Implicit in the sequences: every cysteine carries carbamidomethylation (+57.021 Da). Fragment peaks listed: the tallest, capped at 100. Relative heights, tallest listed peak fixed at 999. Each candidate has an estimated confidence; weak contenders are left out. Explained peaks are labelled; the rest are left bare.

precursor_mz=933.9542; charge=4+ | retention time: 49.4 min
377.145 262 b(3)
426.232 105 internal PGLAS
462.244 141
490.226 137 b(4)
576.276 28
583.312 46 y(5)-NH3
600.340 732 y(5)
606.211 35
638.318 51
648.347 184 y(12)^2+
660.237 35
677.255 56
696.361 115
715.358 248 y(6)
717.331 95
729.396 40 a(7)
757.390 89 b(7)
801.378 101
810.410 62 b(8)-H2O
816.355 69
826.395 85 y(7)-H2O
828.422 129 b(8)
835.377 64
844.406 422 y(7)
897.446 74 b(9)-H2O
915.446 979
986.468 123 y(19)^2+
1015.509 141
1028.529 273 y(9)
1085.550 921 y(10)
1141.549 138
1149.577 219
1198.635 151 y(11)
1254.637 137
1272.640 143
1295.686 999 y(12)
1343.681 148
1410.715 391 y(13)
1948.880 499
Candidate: GEW(+3.99)LPGLASPDYLTGSLAGDNGFDPLGLAEDPENLK - 40%

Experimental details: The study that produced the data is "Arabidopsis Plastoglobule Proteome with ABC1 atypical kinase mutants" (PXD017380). The origin of the sample is Arabidopsis thaliana. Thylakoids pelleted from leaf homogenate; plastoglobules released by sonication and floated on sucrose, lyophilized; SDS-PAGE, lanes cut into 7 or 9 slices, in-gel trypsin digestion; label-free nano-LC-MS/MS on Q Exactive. Conditions of this sample: strain: Col-0; time: 2.5 weeks growth; medium: soil, 16 hour photoperiod. The proteins underwent trypsin digestion. MS instrument: Q Exactive.